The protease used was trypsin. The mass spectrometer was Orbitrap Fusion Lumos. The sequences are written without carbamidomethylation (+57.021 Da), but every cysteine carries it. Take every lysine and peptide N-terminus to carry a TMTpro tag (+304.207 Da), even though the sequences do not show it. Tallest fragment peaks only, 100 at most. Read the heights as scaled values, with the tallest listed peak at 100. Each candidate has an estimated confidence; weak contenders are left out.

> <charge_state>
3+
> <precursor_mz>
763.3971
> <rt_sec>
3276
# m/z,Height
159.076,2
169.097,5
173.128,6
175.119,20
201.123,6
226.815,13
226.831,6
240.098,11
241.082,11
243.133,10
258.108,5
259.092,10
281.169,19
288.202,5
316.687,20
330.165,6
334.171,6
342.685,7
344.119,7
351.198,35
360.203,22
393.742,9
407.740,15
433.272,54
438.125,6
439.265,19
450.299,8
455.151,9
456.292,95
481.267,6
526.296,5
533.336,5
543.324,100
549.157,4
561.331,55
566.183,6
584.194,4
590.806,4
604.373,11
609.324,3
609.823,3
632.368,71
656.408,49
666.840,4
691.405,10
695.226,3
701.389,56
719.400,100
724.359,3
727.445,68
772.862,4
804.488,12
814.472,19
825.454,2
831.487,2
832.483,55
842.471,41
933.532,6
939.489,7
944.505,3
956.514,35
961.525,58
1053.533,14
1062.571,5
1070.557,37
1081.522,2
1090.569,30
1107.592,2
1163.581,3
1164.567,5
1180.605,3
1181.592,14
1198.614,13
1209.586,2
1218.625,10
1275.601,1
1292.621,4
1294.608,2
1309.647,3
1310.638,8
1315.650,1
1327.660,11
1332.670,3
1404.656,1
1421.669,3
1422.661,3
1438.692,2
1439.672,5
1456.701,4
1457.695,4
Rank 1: QQASLEEQNNDALSPAIR
Est. probability: 99%
PTMs: only the fixed ones | Chemical formula: C89[13C]7H159N27[15N]2O35 | Monoisotopic mass: 2287.1729 Da | Error: -1.5 ppm | Bond coverage: 16 of 17 | Precursor neutral mass: 2287.169 Da | Residues the ladder does not order: P15-A16
Fragment annotation:
175.119,y1
288.202,y2
456.292,y4
543.324,y5
656.408,y6
727.445,y7
842.471,y8
956.514,y9
1070.557,y10
1198.614,y11
1327.660,y12
1456.701,y13
433.272,b1
561.331,b2
632.368,b3
719.400,b4
832.483,b5
961.525,b6
1090.569,b7
1218.625,b8
1332.670,b9
439.265,y4-NH3
526.296,y5-NH3
939.489,y9-NH3
1053.533,y10-NH3
1180.605,y11-H2O
1181.592,y11-NH3
590.806,y11-H2O++
1309.647,y12-H2O
1310.638,y12-NH3
1438.692,y13-H2O
1439.672,y13-NH3
701.389,b4-H2O
814.472,b5-H2O
944.505,b6-NH3
1315.650,b9-NH3
533.336,a2
604.373,a3
691.405,a4
804.488,a5
933.532,a6
1062.571,a7
159.076,int. AS
169.097,int. PA
173.128,int. SL-CO
201.123,int. SL
240.098,int. EQ-H2O
241.082,int. EE-H2O
243.133,int. LE
258.108,int. EQ
259.092,int. EE
330.165,int. SLE
344.119,int. NND
1457.695,y13 13C